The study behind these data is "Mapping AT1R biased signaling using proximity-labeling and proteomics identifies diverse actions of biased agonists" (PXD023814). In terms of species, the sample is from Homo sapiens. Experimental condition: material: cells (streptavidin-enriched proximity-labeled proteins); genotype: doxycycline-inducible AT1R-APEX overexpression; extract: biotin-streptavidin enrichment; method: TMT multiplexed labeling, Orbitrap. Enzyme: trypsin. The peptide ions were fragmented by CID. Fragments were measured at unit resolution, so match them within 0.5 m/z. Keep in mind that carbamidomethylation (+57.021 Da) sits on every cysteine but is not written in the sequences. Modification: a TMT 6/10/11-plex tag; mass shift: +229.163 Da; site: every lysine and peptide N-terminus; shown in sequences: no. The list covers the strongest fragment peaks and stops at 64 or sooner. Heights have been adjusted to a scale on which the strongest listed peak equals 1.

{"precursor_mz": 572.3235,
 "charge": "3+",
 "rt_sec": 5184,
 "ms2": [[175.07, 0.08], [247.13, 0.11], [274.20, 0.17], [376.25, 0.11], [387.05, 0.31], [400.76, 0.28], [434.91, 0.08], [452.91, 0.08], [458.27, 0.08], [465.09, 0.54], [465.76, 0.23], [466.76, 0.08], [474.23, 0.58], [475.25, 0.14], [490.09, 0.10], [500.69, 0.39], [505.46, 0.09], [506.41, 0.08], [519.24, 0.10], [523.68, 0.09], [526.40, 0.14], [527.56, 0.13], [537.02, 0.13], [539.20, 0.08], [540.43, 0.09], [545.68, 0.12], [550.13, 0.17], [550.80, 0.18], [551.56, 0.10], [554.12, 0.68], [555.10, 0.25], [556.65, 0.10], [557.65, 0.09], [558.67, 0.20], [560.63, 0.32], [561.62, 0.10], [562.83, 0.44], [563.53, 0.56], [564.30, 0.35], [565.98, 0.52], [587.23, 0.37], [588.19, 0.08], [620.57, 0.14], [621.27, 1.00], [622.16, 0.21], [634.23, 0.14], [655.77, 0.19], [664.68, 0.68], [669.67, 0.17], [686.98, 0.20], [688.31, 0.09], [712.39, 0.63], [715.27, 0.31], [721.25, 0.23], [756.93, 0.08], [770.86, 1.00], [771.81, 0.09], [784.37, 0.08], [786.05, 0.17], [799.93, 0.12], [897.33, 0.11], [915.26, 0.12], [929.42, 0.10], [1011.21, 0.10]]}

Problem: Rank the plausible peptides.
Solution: EAQELEAQLSLVR (almost certain, 99%)

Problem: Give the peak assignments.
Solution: 770.86 -> b12++, 621.27 -> b9++, 664.68 -> b10++, 712.39 -> b11-H2O++, 474.23 -> y4, 465.09 -> b6++, 500.69 -> b7++, 587.23 -> y5, 715.27 -> y6, 387.05 -> y3, 721.25 -> b11++, 655.77 -> b10-H2O++, 274.20 -> y2, 475.25 -> y4 13C, 915.26 -> y8, 929.42 -> b6, 458.27 -> y8++, 175.07 -> y1, 588.19 -> y5 13C

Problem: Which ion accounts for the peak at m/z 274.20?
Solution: The ion y2 accounts for m/z 274.20: the last 2 residues (VR), charge 1+.

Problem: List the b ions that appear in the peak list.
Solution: b6, b7, b9, b10, b11 and b12.

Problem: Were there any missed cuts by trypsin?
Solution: No missed sites.

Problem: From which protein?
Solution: Pleckstrin homology domain-containing family M member 2 (PLEKHM2, Q8IWE5), residues 523 to 535.